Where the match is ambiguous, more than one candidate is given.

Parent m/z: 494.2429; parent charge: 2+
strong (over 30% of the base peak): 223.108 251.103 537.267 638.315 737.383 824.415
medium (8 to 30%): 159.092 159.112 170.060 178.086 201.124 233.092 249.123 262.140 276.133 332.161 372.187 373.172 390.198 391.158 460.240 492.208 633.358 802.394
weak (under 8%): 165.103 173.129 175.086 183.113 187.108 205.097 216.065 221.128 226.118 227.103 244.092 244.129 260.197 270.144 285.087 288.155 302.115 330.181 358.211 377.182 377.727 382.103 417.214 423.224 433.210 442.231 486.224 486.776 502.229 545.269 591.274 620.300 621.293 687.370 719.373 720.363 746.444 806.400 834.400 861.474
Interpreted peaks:
* 159.112 = int. SV-CO
* 173.129 = int. VT-CO
* 183.113 = int. VT-H2O
* 187.108 = int. SV
* 201.124 = int. VT
* 221.128 = int. TF-CO
* 223.108 = a2
* 233.092 = b2-H2O
* 244.092 = int. QD
* 244.129 = y2-H2O
* 249.123 = int. TF
* 251.103 = b2
* 262.140 = y2
* 270.144 = int. SVT-H2O
* 276.133 = int. FQ
* 288.155 = int. SVT
* 332.161 = b3-H2O
* 372.187 = y3-H2O
* 373.172 = y3-NH3
* 377.182 = int. TFQ
* 390.198 = y3
* 391.158 = int. FQD
* 433.210 = b4-H2O
* 492.208 = int. TFQD
* 537.267 = y4
* 620.300 = y5-H2O
* 621.293 = y5-NH3
* 638.315 = y5
* 719.373 = y6-H2O
* 720.363 = y6-NH3
* 737.383 = y6
* 806.400 = y7-H2O
* 824.415 = y7
Proposed sequence: YSVTFQDK, probability 99%
Elemental formula: C45H66N10O15; Bonds covered: 6 of 7; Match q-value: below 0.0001; Protein: Uncharacterized protein (aq_644, O66885); Location: 106-113; Protein's organism: Aquifex aeolicus

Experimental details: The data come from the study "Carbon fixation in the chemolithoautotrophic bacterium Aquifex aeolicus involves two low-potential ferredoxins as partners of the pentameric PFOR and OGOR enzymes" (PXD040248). Biological source: Aquifex aeolicus. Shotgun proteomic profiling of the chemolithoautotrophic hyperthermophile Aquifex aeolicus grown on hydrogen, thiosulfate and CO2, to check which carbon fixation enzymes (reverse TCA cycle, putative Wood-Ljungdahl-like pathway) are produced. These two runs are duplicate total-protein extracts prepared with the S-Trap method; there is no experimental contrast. Conditions of this sample: strain: VF5; material: cells; medium: SME mineral medium with thiosulfate under H2/CO2; time: late exponential phase; extract: total protein extract (5% SDS), S-Trap digestion. Enzymatic digestion was performed using trypsin. Instrument used: Q Exactive. Fragmentation used: HCD.